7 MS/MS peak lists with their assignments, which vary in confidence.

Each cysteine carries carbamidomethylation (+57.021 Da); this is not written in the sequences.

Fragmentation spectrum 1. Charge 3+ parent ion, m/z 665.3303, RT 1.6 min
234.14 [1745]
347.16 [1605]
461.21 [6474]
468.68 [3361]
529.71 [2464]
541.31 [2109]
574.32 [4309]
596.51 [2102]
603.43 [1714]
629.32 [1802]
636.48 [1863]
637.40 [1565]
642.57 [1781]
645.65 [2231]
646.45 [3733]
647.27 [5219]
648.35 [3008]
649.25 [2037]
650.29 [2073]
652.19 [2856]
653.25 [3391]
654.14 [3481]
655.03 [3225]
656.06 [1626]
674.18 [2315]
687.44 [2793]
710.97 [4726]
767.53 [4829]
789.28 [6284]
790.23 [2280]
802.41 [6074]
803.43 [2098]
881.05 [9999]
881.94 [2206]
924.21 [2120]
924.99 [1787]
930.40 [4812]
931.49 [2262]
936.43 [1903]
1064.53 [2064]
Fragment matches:
mz,ion
234.14,y_2
347.16,y_3
461.21,y_4
574.32,y_5
687.44,y_6
802.41,y_7
930.40,y_8
529.71,y_9++
603.43,y_10++
674.18,b_7
789.28,b_8
936.43,b_9
468.68,b_9++
1064.53,b_10
654.14,b_12++
710.97,b_13++
767.53,b_14++
881.05,b_16++
924.21,b_17++
541.31,b_6-H2O
790.23,b_8 iso1
803.43,y_7 iso1
931.49,y_8 iso1
Candidate: [+26.0157]-IGGASFDDFQQDLLNLSK
Estimated confidence: 75%

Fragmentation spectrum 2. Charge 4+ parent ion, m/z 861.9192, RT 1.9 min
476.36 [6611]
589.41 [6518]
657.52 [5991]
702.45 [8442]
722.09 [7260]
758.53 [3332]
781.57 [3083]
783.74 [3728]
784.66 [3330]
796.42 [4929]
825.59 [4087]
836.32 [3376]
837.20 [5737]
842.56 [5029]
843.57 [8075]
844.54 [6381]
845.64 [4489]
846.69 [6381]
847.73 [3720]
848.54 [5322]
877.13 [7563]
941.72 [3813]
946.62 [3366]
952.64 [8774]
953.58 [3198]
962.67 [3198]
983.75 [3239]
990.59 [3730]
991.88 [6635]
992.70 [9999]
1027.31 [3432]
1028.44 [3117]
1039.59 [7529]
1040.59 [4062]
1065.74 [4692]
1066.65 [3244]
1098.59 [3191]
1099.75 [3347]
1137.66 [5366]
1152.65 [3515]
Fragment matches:
mz,ion
476.36,y_4
589.41,y_5
702.45,y_6
952.64,y_8
1039.59,y_9
1152.65,y_10
877.13,y_15++
941.72,y_16++
1065.74,y_18++
1098.59,b_11
781.57,b_15++
953.58,y_8 iso1
1040.59,y_9 iso1
Candidate: GGLNLSNEELANTFTEWNNGELSSYLIDITK picked at isotope +2
Estimated confidence: 70%
Other contenders: GGLNLSNEELANTFTEWNN[+0.9840]GELSSYLIDITK picked at isotope +1 - 10%

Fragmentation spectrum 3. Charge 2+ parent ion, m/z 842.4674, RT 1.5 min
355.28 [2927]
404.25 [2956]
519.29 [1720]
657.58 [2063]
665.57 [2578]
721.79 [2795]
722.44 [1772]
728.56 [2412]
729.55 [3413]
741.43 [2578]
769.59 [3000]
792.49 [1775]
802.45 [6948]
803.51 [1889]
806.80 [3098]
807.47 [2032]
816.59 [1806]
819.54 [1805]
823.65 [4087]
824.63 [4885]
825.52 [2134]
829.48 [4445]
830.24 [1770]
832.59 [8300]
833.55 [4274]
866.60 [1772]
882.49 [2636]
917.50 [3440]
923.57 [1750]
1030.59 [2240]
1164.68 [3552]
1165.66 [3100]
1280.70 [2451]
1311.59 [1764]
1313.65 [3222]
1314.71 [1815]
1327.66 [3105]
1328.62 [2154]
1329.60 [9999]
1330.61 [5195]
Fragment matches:
mz,ion
404.25,y_4
519.29,y_5
802.45,y_8
917.50,y_9
1030.59,y_10
1329.60,y_12
665.57,y_12++
721.79,y_13++
355.28,b_3
882.49,b_7
1280.70,b_11
1311.59,y_12-H2O
769.59,b_14++ or y_14-H2O++
803.51,y_8 iso1
1330.61,y_12 iso1
Candidate: KLLPW[+15.9949]IDGLLDAGEK
Estimated confidence: 50%
Other contenders: KLLP[+15.9949]WIDGLLDAGEK - 25%

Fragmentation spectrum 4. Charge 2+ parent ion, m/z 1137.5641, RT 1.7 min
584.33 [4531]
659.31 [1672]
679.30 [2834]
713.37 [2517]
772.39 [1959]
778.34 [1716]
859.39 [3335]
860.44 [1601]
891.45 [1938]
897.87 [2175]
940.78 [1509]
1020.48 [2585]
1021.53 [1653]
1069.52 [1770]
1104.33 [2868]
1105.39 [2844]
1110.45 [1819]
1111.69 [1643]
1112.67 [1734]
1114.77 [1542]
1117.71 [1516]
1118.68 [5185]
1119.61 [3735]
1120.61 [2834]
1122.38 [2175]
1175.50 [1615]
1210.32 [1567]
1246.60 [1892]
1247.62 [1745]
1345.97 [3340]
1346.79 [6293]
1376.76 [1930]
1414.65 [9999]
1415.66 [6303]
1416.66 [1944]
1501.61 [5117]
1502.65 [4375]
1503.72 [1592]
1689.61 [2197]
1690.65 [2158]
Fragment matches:
mz,ion
584.33,y_5
713.37,y_6
1175.50,y_10
1246.60,y_11
1414.65,y_13
1501.61,y_14
659.31,b_6
772.39,b_7
859.39,b_8
860.44,b_8 iso1
1247.62,y_11 iso1
1415.66,y_13 iso1
1502.65,y_14 iso1
Candidate: DDLMALLSPAAADYLEPIAQR picked at isotope +1
Estimated confidence: 45%

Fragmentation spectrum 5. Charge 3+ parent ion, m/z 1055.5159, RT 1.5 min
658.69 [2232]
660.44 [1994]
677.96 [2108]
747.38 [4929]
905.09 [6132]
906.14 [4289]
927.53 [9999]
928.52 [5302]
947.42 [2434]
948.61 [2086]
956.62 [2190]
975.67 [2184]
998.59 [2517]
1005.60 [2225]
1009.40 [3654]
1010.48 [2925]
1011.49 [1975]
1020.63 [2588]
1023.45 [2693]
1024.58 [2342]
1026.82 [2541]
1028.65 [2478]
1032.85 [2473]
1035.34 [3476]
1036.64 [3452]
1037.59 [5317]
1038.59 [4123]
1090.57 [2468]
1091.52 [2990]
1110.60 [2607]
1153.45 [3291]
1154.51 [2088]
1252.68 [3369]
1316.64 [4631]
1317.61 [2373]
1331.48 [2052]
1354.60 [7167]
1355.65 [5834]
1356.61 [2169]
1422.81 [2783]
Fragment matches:
mz,ion
660.44,y_7
747.38,y_8
947.42,y_10
1110.60,y_11
1354.60,y_13
677.96,y_13++
1005.60,y_19++
1090.57,y_21++
1252.68,b_24++
1037.59,b_11-H2O
1038.59,b_11-H2O iso1
1355.65,y_13 iso1
Candidate: AVEAIDAGQEAVVVLDQTPFYAESGGQVGDK picked at isotope +1
Estimated confidence: 90%
Bonds covered: 7 of 30

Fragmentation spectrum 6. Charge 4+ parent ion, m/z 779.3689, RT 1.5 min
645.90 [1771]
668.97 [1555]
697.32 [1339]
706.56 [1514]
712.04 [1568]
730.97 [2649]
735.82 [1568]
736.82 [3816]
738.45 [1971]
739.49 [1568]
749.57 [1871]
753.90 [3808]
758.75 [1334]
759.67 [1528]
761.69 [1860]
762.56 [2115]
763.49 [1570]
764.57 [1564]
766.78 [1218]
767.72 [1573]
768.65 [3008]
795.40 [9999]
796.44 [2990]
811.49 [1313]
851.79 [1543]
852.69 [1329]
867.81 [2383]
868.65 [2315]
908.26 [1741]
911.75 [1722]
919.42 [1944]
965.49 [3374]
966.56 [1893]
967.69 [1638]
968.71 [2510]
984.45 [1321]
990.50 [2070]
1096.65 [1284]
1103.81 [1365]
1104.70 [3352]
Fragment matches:
mz,ion
738.45,y_6
795.40,y_7
965.49,y_9
762.56,b_13++
911.75,b_16++
966.56,y_9 iso1
Candidate: FDHHSIVGNNW[+31.9898]SPALNISQGLGDDFTLK
Estimated confidence: 30%

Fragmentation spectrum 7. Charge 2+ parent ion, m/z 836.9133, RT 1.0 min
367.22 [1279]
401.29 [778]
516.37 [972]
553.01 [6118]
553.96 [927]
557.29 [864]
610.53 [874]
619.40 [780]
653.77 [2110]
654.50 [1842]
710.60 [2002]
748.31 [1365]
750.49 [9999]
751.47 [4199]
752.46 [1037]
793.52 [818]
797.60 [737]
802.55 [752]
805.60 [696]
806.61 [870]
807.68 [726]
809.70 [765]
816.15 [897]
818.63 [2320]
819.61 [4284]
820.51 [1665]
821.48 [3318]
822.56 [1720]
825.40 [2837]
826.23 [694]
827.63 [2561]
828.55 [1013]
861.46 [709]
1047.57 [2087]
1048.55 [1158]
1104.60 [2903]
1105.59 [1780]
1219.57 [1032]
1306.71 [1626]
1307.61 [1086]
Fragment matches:
mz,ion
401.29,y_3
516.37,y_4
750.49,y_6
821.48,y_7
1047.57,y_9
1104.60,y_10
553.01,y_10++
1219.57,y_11
610.53,y_11++
1306.71,y_12
653.77,y_12++
710.60,y_13++
367.22,b_4
751.47,y_6 iso1
822.56,y_7 iso1
1048.55,y_9 iso1
1105.59,y_10 iso1
1307.61,y_12 iso1
Candidate: GD[-18.0106]VISDGPEAPHDILR
Estimated confidence: 85%
Bonds covered: 9 of 15

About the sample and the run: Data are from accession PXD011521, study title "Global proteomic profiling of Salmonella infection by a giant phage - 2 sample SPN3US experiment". The study profiles the proteome of Salmonella enterica serovar Typhimurium cells infected with the giant phage SPN3US. It compares them with an uninfected culture at 20 minutes post infection. Each sample's gel lane was cut into six slices that were analysed separately. Cells pelleted and boiled in SDS buffer; SDS-PAGE with six gel slices per lane; TCEP reduction, iodoacetamide alkylation, trypsin digestion; label-free HPLC-ESI-MS/MS on an LTQ Orbitrap Velos Pro. Proteins were subjected to digestion with trypsin. Acquisition instrument: LTQ Orbitrap Velos. Fragment masses are of low resolution, good to about 0.5 m/z.